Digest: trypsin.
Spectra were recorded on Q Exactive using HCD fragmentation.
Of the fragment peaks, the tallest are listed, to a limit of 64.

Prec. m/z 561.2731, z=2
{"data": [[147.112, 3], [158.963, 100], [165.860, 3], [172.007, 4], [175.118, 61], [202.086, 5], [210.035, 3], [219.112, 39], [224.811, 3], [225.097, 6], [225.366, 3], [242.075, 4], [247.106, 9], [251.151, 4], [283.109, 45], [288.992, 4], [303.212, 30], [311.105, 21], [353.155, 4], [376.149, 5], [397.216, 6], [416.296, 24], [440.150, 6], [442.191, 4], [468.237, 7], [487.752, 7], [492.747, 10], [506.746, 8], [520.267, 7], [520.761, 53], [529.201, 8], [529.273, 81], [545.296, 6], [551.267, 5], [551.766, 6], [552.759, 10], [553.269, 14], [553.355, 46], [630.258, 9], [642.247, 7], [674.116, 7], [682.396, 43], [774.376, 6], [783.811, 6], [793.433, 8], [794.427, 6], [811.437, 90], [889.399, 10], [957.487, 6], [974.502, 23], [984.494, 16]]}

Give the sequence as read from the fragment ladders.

The 2+ precursor at m/z 561.2731 corresponds to a neutral mass of 1120.532 Da.

Reading the y ions from the C-terminus, with water plus a proton (19.018) as the start:
y1 175.118: +156.100 = R
y2 303.212: +128.094 = K
y3 416.296: +113.084 = L/I
y4 553.355: +137.059 = H
y5 682.396: +129.041 = E
y6 811.437: +129.041 = E
y7 974.502: +163.065 = Y
Mass difference, last y ion to MH+: 147.04 = M(+15.99)

Series: b; read from: N-terminus; start: a proton (1.007):
b2 311.105: +310.098 = a gap (could be M(+15.99) + Y, in either order)
b3 440.150: +129.045 = E

Peptide match M(+15.99)YEEHLKR; calc. mass 1120.534 Da. The mass differences alone cannot distinguish L from I.

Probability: 0.99
Peak assignments:
y1 175.118
b2-CH4SO 247.106
int HL 251.151
a2 283.109
y2 303.212
b2 311.105
b3-CH4SO 376.149
y6-H2O++ 397.216
y3 416.296
b3 440.150
y7++ 487.752
precursor-CH4SO++ 529.273
precursor-NH3++ 552.759
y4 553.355
b5-CH4SO 642.247
y5 682.396
y6-H2O 793.433
y6 811.437
y7 974.502